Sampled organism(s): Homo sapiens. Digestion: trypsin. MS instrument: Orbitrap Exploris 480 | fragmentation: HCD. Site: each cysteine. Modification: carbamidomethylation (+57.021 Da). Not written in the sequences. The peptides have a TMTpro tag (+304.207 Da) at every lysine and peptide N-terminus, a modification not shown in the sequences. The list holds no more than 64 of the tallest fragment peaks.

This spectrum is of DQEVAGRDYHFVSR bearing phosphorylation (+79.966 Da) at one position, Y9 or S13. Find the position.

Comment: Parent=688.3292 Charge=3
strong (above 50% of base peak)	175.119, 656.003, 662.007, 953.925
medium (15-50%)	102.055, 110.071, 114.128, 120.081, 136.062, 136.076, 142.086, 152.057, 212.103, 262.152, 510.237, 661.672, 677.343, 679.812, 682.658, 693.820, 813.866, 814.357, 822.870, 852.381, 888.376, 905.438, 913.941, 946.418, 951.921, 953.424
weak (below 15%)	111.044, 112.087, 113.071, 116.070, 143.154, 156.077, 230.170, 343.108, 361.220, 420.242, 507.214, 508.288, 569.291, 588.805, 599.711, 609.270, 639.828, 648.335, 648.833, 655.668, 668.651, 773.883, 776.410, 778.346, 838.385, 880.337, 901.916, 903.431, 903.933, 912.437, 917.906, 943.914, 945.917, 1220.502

The modification is placed on Y9, which gives DQEVAGRDY[Phospho]HFVSR. A modification at Y9 accounts for y2 at 262.152, y4 at 508.288 and b10++ at 778.346, whereas one at S13 does not.

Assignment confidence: 0.99
Labelled peaks:
| m/z | ion |
|---|---|
| 175.12 | y1 |
| 682.66 | prec-NH3+++ |
| 110.07 | imm. H |
| 262.15 | y2 |
| 677.34 | b3 |
| 120.08 | imm. F |
| 102.06 | imm. E |
| 693.82 | y11++ |
| 888.38 | y6 |
| 136.08 | imm. Y |
| 655.67 | prec-H3PO4+++ |
| 112.09 | imm. R-NH3 |
| 778.35 | b10++ |
| 420.24 | b1 |
| 508.29 | y4 |
| 776.41 | b4 |
| 361.22 | y3 |